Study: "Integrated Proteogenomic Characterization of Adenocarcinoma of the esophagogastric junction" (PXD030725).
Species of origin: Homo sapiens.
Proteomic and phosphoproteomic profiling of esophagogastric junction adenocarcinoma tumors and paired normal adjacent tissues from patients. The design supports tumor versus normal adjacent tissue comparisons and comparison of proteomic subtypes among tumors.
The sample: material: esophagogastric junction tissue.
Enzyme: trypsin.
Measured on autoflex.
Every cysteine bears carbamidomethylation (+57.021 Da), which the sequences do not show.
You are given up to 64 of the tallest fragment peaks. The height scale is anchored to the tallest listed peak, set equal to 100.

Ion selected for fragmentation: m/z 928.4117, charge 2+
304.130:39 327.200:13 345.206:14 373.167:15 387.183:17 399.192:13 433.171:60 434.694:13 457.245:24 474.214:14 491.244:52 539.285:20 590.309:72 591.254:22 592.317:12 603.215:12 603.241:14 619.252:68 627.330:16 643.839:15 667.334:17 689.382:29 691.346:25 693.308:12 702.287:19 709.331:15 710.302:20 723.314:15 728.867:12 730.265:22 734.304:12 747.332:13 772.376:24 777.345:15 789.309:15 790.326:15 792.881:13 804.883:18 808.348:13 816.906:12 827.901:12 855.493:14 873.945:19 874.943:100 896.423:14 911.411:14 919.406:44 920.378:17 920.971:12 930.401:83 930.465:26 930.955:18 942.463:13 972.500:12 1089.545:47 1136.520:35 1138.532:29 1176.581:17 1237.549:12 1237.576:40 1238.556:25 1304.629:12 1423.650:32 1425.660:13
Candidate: M[Oxidation]GVEWTSCAEVVSQEK
Estimated confidence: probable, 90%
PTMs: oxidation on M1 | Elemental formula: C77H122N20O29S2 | Monoisotopic mass: 1854.8128 Da | Matched intensity: 37% | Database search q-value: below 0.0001 | From protein: Complement C2 (C2, P06681) | Position in protein: 631-646 | Protein's organism: Homo sapiens | Observed mass: 1854.809 Da | Stretches of unproven order: M1-V3, S7-E10, S13-K16
Labelled peaks:
304.130 39 b3
327.200 13 unknown
345.206 14 unknown
373.167 15 unknown
387.183 17 y3-NH3
399.192 13 unknown
433.171 60 b4
434.694 13 unknown
457.245 24 unknown
474.214 14 y4-NH3
491.244 52 y4
539.285 20 unknown
590.309 72 y5
591.254 22 a5
592.317 12 unknown
603.215 12 unknown
603.241 14 unknown
619.252 68 b5
627.330 16 unknown
643.839 15 unknown
667.334 17 unknown
689.382 29 y6
691.346 25 unknown
693.308 12 unknown
702.287 19 b6-H2O
709.331 15 unknown
710.302 20 unknown
723.314 15 unknown
728.867 12 unknown
730.265 22 unknown
734.304 12 unknown
747.332 13 unknown
772.376 24 unknown
777.345 15 unknown
789.309 15 b7-H2O
790.326 15 unknown
792.881 13 unknown
804.883 18 unknown
808.348 13 unknown
816.906 12 unknown
827.901 12 unknown
855.493 14 unknown
873.945 19 unknown
874.943 100 unknown
896.423 14 unknown
911.411 14 unknown
919.406 44 precursor-H2O++
920.378 17 unknown
920.971 12 unknown
930.401 83 unknown
930.465 26 unknown
930.955 18 unknown
942.463 13 unknown
972.500 12 unknown
1089.545 47 unknown
1136.520 35 y10
1138.532 29 unknown
1176.581 17 unknown
1237.549 12 unknown
1237.576 40 y11
1238.556 25 unknown
1304.629 12 unknown
1423.650 32 y12
1425.660 13 unknown